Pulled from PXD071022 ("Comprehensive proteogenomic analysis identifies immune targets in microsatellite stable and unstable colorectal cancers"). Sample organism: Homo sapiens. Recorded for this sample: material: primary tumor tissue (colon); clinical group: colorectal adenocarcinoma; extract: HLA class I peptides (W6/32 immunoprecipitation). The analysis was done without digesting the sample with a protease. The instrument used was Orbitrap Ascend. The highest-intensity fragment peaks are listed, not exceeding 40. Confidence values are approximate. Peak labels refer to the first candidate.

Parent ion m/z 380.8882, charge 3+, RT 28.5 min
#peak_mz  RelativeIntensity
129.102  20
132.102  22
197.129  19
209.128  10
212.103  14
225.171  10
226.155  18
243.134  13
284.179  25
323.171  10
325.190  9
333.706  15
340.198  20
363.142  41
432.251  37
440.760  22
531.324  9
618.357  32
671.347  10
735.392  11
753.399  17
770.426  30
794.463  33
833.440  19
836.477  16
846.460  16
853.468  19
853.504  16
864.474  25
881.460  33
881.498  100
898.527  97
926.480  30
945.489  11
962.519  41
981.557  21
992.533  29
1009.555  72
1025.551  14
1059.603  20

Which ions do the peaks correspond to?
mz,ion
132.102,y1
226.155,b2
340.198,b3
333.706,b6^2
794.463,b7
881.498,b8
1009.555,b9
243.134,y2-NH3
671.347,y6-NH3
209.128,b2-NH3
323.171,b3-NH3
325.190,b6-NH3^2
864.474,b8-NH3
432.251,b8-H2O^2
992.533,b9-NH3
853.504,a8
981.557,a9
212.103,int(PN)

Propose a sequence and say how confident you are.
KPNIGRQSQL (prob. 99%)

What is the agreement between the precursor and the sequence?
Expected m/z 380.8876; deviation +1.5 ppm.